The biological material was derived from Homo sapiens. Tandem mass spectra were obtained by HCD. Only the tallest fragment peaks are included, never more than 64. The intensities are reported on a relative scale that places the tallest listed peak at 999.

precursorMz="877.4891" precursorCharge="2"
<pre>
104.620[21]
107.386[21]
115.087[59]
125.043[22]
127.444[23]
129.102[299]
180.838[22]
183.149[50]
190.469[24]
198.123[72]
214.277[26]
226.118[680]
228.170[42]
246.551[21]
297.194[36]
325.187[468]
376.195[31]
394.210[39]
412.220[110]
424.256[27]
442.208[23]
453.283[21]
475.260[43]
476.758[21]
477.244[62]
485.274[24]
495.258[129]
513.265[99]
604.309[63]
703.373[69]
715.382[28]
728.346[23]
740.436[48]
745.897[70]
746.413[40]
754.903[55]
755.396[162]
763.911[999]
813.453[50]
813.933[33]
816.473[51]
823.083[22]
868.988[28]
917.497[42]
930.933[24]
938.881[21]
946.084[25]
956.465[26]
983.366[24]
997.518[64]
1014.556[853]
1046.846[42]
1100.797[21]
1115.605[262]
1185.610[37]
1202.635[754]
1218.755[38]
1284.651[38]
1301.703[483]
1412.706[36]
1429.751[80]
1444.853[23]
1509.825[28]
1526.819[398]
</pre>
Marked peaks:
198.123,int(PQ-CO)
226.118,int(PQ)
228.170,b2
325.187,int(VPQ)
376.195,y3
412.220,int(PQVS)
424.256,int(VPQV)
453.283,b4
475.260,y4
513.265,int(PQVST)
604.309,y5
703.373,y6
715.382,y13^2
740.436,b7
754.903,y14-H2O^2
755.396,y14-NH3^2
763.911,y14^2
813.453,y15^2
816.473,y7
868.988,p-NH3^2
917.497,y8
997.518,y9-NH3
1014.556,y9
1115.605,y10
1185.610,y11-NH3
1202.635,y11
1301.703,y12
1429.751,y13
1526.819,y14
Proposed peptides:
1) KVPQVSTPTLVEVSRN - almost certain, 99%
Mods: none
Matched intensity: 81%
Backbone bonds with an ion: 13 of 15
Taxon: Homo sapiens